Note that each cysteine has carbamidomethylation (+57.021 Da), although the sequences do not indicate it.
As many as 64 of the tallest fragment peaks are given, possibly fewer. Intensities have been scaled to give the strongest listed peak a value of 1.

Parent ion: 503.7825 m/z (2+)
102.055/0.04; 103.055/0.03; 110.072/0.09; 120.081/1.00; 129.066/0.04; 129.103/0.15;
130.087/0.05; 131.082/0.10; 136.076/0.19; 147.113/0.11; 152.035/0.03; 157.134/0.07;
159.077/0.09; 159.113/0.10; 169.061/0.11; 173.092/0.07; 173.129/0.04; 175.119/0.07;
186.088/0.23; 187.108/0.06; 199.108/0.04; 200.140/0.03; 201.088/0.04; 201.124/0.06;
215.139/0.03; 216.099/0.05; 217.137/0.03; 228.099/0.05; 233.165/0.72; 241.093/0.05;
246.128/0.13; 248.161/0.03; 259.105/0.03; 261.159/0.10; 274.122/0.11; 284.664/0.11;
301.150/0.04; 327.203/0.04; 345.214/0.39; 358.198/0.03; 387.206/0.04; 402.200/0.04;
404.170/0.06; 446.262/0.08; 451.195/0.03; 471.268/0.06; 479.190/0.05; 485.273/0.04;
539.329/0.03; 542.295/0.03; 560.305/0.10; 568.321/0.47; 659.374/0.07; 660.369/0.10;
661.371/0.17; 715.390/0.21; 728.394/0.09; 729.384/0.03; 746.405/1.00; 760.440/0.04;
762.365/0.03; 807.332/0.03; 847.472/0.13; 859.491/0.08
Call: FISVNTPTK
Reliability: secure, 99%
Could also be: none found
Bonds covered: 8 of 8
Source protein: UDP-glucose 6-dehydrogenase (UGDH, O60701)
Organism: Homo sapiens
Precursor neutral mass: 1005.550 Da
Residues whose order the peaks leave open: none
Annotated peaks:
120.081	imm F
746.405	y7
233.165	a2
345.214	y3
129.103	y1-H2O
147.113	y1
560.305	y5
261.159	b2
159.113	int SV-CO
728.394	y7-H2O
446.262	y4
859.491	y8
659.374	y6
201.124	int IS
187.108	int SV
130.087	y1-NH3
216.099	int NT
327.203	y3-H2O
199.108	int TP
402.200	int SVNT
301.150	int SVN
173.129	int IS-CO
248.161	y2
542.295	y5-H2O
729.384	y7-NH3

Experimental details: Sampled organism(s): Homo sapiens. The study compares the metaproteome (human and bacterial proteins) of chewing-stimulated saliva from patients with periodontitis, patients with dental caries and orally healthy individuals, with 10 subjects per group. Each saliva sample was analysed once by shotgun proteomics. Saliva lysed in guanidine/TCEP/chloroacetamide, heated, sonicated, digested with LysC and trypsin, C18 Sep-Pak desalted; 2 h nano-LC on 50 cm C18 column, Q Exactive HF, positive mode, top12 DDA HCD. Sample details: material: stimulated saliva; extract: LysC and trypsin digest; method: nano-LC C18 reversed phase, Q Exactive HF, top12 DDA HCD. How were the ions fragmented? By HCD.